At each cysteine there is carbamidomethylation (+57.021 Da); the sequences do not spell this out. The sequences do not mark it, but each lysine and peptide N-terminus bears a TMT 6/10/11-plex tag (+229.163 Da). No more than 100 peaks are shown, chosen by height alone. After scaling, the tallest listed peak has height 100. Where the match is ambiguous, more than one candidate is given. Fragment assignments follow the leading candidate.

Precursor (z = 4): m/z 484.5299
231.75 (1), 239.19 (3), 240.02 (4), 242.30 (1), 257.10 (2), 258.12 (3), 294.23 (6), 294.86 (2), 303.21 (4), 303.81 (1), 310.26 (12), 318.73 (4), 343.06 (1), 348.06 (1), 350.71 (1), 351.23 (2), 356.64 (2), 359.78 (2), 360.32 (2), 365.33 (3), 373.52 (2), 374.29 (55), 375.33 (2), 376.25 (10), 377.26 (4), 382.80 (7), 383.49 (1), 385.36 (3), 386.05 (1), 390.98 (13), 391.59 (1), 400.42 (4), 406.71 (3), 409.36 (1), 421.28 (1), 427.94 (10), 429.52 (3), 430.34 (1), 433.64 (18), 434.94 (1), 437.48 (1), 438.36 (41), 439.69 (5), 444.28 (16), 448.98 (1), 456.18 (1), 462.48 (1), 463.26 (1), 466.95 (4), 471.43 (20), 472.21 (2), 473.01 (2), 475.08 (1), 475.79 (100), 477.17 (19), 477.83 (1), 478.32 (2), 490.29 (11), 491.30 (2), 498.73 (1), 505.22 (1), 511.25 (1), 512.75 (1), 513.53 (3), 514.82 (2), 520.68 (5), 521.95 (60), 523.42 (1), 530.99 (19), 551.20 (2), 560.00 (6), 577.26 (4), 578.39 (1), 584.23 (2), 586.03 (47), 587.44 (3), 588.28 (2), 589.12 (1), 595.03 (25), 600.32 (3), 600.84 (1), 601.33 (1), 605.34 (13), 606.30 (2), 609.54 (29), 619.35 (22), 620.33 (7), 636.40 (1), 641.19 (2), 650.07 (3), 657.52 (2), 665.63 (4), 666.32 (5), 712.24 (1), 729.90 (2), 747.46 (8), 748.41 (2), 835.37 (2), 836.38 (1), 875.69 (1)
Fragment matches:
- 239.19: y2^2
- 310.26: b3^2
- 374.29: b4^2
- 376.25: y1
- 438.36: b5^2
- 477.17: y2
- 490.29: b2
- 491.30: b2 M+1
- 521.95: y7-18^2
- 530.99: y7^2
- 586.03: y8-18^2
- 595.03: y8^2
- 619.35: b3
- 620.33: b3 M+1
- 747.46: b4
- 748.41: b4 M+1
Candidate peptides:
  FLEQQNQVLETK (near certain)
Modified residues: only the fixed ones
Monoisotopic mass: 1934.0879 Da
Precursor mass error: +1.4 ppm
Backbone bonds with an ion: 6 of 11
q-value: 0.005
Precursor neutral mass: 1934.090 Da
Residues whose order the peaks leave open: F1-L2, N6-E10

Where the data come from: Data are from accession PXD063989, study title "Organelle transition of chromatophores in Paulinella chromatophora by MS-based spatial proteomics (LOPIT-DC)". This one is from Paulinella chromatophora. Recorded for this sample: material: cells; channels: 10 differential centrifugation fractions plus whole cell lysate. For digestion, trypsin was used. The instrument was Orbitrap Fusion Lumos, and the fragmentation method was CID. Fragment m/z values are accurate only to about 0.5.